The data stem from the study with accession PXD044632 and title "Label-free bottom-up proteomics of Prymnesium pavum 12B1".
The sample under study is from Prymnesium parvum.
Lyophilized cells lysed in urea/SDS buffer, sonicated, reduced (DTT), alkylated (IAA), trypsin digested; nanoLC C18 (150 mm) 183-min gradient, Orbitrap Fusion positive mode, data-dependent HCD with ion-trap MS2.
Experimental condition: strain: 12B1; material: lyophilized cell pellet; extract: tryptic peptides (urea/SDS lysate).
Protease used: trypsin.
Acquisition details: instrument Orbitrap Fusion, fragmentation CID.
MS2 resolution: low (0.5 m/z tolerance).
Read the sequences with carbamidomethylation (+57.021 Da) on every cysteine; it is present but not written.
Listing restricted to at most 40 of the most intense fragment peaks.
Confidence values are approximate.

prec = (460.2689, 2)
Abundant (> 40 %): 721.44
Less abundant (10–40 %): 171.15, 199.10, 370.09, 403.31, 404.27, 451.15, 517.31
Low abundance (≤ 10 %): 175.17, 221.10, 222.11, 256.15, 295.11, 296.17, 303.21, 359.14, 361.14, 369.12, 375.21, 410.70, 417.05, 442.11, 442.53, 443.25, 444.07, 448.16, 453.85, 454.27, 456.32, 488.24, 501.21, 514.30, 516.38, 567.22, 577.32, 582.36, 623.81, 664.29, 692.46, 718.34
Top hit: VVGFLTQR
P(correct): 99%
Modified residues: none
Formula: C42H70N12O11
Calculated mass: 918.5287 Da
Error: -5.9 ppm
Cleavages seen: 6 of 7
Species: Prymnesium parvum
Neutral mass: 918.523 Da
Identified fragments: 171.15 a2 | 175.17 y1 | 199.10 b2 | 256.15 b3 | 303.21 y2 | 403.31 b4 | 404.27 y3 | 451.15 parent-H2O++ | 516.38 b5 | 517.31 y4 | 721.44 y6